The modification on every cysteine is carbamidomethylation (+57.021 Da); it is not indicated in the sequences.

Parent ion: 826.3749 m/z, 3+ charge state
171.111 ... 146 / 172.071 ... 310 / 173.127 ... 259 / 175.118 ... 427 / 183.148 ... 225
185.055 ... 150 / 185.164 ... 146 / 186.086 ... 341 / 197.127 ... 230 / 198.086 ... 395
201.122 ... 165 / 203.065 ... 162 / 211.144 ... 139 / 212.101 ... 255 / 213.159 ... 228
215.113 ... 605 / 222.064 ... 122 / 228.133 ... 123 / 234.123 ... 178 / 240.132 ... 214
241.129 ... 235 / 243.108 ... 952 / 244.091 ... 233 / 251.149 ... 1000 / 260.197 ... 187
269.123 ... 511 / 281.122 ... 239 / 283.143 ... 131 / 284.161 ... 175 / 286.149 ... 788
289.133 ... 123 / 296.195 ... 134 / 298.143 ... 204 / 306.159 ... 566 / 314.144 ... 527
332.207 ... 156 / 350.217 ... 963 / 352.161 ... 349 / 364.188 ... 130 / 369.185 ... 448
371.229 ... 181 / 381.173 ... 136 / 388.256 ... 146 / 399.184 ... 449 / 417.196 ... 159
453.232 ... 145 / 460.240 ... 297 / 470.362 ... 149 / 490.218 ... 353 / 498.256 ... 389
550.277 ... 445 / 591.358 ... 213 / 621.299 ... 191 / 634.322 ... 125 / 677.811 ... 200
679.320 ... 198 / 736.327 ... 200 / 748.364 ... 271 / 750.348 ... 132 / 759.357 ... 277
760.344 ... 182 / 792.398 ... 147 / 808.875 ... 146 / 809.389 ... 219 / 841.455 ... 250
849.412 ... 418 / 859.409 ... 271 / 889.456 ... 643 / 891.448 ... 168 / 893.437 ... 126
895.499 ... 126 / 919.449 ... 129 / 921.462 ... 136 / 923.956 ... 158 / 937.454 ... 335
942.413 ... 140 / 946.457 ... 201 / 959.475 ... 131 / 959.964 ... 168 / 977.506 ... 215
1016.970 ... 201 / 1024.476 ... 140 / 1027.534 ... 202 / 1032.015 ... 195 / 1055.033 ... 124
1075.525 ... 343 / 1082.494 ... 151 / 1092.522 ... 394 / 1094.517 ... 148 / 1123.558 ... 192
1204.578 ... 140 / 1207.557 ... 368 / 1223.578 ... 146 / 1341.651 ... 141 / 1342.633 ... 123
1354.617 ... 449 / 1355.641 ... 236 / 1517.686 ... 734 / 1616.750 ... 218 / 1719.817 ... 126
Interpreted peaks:
- 260.197: y2
- 388.256: y3
- 634.322: y5
- 748.364: y6
- 849.412: y7
- 977.506: y8
- 1092.522: y9
- 1207.557: y10
- 1354.617: y11
- 677.811: y11^2+
- 1517.686: y12
- 759.357: y12^2+
- 1616.750: y13
- 808.875: y13^2+
- 859.409: y14^2+
- 959.475: y16^2+
- 1016.970: y17^2+
- 1082.494: y18^2+
- 186.086: b3
- 243.108: b4
- 314.144: b5
- 760.344: b9
- 371.229: y3-NH3
- 1075.525: y9-NH3
- 750.348: y12-H2O^2+
- 215.113: a4
- 286.149: a5
- 172.071: int GGG
- 364.188: int TVY
- 417.196: int N[Deamidated]SLT
ID: AGGGAMN[Deamidated]SLTVYFDDKTNMDQLK (prob. 0.95)
Mods: deamidation on N7 | Molecular formula: C105H165N27O38S2 | Theoretical neutral mass: 2476.1250 Da | Error: -8.9 ppm | Matched intensity: 36% | Bond coverage: 17 of 22 | Protein match: Uncharacterized protein (NITMOv2_1768, A0A0K2GB67) | Position in protein: 97-119 | Observed mass: 2476.103 Da | Order not shown by the fragments: A1-G3, S8-L9, M19-D20, L22-K23

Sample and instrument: Organism: Nitrospira moscoviensis. Conditions of this sample: run type: fraction series; strain: M-1; genome: NZ_CP011801.1; material: cells; medium: NOB mineral salts medium with nitrite; setting: membrane bioreactor, steady state; extract: soluble protein fraction, high pH reversed-phase fractionated; fraction: high pH fraction 6. Proteolytic enzyme: trypsin. Instrument | Q Exactive.